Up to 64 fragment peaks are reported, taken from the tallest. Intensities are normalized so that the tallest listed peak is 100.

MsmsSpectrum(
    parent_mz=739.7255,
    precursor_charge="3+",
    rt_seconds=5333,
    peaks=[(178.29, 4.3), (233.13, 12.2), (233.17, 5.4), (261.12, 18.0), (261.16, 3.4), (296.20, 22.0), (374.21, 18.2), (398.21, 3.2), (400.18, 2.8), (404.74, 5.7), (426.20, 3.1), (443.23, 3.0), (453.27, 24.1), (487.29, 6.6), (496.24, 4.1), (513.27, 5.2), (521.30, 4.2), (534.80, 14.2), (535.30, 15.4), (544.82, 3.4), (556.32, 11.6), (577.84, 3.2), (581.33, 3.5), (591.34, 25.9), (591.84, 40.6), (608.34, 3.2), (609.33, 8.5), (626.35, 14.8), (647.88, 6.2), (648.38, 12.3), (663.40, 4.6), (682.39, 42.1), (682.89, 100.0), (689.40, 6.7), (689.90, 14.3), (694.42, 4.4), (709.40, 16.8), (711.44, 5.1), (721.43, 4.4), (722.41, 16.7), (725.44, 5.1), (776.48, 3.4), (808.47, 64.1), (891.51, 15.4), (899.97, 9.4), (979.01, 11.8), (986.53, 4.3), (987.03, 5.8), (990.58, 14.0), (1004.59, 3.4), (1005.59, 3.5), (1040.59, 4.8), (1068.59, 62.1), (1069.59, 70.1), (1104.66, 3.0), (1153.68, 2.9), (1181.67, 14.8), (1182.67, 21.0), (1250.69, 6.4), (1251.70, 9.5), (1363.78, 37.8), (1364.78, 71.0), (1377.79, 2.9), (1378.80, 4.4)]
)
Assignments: 709.40: y6-NH3+, 979.01: y18++, 899.97: y16++, 233.17: a2+, 261.16: b2+
Best match: FLSAPEAVEYGLVDSILTHR
Confidence: 0.60
Alternative assignments: none in contention
Observed mass: 2216.155 Da

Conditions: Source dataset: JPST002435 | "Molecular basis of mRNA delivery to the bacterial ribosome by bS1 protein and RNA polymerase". The sample comes from Escherichia coli. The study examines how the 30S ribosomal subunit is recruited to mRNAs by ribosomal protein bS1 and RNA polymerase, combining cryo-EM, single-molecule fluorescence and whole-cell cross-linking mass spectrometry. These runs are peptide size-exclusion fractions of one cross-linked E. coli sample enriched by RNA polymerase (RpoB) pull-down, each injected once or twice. Whole-cell cross-linking of E. coli, RpoB pull-down, digestion, peptide size-exclusion chromatography fractionation; LC-MS/MS on Orbitrap Fusion Lumos. Conditions of this sample: fraction: peptide SEC fraction 8. Proteins were proteolysed with trypsin. Acquisition details: instrument Orbitrap Fusion Lumos, fragmentation HCD.